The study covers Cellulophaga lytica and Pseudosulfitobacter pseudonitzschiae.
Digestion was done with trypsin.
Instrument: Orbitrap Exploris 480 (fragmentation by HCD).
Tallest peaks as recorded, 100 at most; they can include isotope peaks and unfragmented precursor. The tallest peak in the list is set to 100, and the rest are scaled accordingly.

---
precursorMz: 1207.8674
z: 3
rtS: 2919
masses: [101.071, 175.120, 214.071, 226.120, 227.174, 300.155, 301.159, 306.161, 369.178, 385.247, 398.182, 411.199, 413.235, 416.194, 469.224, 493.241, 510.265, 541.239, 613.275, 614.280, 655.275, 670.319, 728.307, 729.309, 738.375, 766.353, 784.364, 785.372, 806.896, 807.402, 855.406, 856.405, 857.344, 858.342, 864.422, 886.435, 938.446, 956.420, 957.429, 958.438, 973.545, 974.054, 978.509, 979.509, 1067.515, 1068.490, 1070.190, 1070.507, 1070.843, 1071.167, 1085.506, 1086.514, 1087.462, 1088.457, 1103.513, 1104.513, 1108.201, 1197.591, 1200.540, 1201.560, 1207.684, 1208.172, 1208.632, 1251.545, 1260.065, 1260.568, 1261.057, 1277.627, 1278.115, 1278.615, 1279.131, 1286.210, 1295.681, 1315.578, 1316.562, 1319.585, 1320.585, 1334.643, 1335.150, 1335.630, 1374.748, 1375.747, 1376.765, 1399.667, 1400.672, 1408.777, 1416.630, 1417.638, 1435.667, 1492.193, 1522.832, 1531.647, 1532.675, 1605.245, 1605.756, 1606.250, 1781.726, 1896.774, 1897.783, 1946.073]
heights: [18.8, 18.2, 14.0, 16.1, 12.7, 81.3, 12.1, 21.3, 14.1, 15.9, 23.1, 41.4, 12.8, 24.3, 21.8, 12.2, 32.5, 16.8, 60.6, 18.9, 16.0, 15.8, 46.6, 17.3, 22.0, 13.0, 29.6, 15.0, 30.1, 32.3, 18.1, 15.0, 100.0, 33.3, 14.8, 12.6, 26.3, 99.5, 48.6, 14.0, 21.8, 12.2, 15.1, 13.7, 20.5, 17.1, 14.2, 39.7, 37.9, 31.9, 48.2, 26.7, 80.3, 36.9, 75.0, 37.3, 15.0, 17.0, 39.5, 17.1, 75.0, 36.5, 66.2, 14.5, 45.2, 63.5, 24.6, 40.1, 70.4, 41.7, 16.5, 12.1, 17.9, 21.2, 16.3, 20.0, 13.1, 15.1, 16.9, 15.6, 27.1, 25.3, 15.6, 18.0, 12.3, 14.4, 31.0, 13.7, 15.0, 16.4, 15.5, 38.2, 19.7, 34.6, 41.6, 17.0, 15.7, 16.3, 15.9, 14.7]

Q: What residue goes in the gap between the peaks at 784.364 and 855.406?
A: The step is 71.042; alanine (A) has residue mass 71.037 and matches it.

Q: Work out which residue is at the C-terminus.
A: Arginine, R.

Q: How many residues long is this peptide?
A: It contains 33 residues.

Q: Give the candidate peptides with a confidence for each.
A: WTQPGDVATFPGAANVIDSYDTDLMVEDGSYMR, probable, 90%

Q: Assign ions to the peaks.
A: 101.071 [imm Q], 175.120 [y1], 226.120 [internal-QP], 306.161 [y2], 369.178 [internal-PGDV], 398.182 [b3-18], 411.199 [internal-PGAAN], 416.194 [b3], 469.224 [y3], 510.265 [internal-PGAANV], 613.275 [y5], 614.280 [y5+i], 728.307 [y6], 729.309 [y6+i], 766.353 [b7-18], 784.364 [b7], 785.372 [b7+i], 855.406 [b8], 856.405 [b8+i], 857.344 [y7], 858.342 [y7+i], 938.446 [b9-18], 956.420 [y8], 957.429 [y8+i], 958.438 [y8+2i], 1085.506 [b10-18], 1086.514 [b10-18+i], 1087.462 [y9], 1088.457 [y9+i], 1103.513 [b10], 1104.513 [b10+i], 1200.540 [y10], 1251.545 [y23-17^2], 1260.065 [y23^2], 1260.568 [y23^2+i], 1315.578 [y11], 1399.667 [b14], 1400.672 [b14+i], 1416.630 [y12], 1417.638 [y12+i], 1531.647 [y13], 1781.726 [y15], 1896.774 [y16], 1897.783 [y16+i]

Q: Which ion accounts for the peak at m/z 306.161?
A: m/z 306.161 is due to y2, that is, the last 2 residues (MR), charge 1+.

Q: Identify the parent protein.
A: TonB-dependent receptor plug (Celly_2352, F0RGW7, Cellulophaga lytica), residues 904 to 936.